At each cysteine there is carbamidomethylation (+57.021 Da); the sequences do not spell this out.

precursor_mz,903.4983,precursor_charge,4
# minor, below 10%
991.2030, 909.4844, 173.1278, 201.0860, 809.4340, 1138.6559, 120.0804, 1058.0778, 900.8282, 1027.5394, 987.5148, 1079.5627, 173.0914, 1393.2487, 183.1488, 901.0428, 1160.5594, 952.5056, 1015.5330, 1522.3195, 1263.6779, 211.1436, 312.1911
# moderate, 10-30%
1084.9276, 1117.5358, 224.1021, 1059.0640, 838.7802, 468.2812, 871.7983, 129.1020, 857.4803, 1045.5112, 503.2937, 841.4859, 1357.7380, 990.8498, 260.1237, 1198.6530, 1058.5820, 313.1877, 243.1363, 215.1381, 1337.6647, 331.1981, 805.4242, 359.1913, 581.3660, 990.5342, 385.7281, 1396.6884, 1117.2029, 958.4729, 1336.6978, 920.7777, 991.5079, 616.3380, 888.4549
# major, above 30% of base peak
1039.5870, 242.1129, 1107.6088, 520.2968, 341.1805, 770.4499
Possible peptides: no confident match

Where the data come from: Peptides were produced with trypsin as the protease. Note that the data were acquired on Orbitrap Exploris 480 with HCD fragmentation.